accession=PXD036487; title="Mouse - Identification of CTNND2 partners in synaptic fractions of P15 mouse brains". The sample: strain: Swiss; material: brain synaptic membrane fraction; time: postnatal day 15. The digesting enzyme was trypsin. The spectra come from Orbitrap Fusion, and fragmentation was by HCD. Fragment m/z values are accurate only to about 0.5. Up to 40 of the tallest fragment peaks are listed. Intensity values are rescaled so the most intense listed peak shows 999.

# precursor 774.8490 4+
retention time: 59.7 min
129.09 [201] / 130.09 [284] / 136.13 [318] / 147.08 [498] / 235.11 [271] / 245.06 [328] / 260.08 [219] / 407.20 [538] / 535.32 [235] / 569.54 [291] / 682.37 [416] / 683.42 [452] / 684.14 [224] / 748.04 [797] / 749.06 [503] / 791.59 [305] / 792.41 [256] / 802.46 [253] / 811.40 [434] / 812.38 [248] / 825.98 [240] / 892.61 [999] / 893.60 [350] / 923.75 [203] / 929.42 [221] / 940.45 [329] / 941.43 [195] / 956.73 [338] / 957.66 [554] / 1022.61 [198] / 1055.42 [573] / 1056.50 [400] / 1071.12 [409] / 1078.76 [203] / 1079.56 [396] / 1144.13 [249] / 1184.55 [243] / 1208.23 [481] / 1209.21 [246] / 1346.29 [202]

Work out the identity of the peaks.
129.09  y1-H2O
130.09  y1-NH3
136.13  immonium Y
147.08  y1
235.11  a2
245.06  b2-H2O
260.08  y2
407.20  y3 or b4
535.32  y4
569.54  b10++
682.37  y5
683.42  b12++
748.04  b13++
791.59  b14++
811.40  y6
812.38  y6 isotope
825.98  b15-H2O++
892.61  b16++
940.45  y7
941.43  y7 isotope
956.73  b17++
1055.42  y8
1056.50  y8 isotope
1078.76  b19++
1184.55  y9
1208.23  b21++

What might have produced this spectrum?
YVSGKRPDYAPMESSDEEDEEFQFIK
P(correct): 0.99

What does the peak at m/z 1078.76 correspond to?
m/z 1078.76 represents b19++, namely the first 19 residues (YVSGKRPDYAPMESSDEED), charge 2+.

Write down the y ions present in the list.
y1, y2, y4, y5, y6, y7, y8 and y9.

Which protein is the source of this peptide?
Microfibrillar-associated protein 1A (Mfap1a, C0HKD8), residues 39 to 64.

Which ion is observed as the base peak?
The peak at m/z 892.61 comes from b16++, that is, the first 16 residues (YVSGKRPDYAPMESSD), charge 2+.